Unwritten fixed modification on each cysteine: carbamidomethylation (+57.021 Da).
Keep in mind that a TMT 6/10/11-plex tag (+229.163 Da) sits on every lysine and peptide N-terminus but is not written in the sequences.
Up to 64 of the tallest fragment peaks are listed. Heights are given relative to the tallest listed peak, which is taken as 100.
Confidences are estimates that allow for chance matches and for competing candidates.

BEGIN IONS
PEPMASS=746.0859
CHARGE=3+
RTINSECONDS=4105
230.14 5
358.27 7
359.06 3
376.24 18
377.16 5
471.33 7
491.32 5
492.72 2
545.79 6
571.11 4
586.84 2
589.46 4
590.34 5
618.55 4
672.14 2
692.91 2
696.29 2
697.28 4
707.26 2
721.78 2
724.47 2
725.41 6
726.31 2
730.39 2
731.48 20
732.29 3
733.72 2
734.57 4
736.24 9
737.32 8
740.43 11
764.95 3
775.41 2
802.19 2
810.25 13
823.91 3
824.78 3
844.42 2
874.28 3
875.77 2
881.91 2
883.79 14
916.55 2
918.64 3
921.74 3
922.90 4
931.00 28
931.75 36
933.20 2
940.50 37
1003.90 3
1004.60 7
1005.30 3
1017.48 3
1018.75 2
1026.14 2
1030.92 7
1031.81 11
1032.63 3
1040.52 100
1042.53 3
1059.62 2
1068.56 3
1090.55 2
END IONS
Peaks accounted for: none
Peptide call: no confident match

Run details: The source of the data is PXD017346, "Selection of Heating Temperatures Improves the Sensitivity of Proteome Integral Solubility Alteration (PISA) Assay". The sample originates from Homo sapiens. Conditions of this sample: material: cell line lysate. Protease: trypsin. How were the spectra acquired? On Orbitrap Fusion, using CID. Low-resolution MS/MS; allow 0.5 m/z on fragment masses.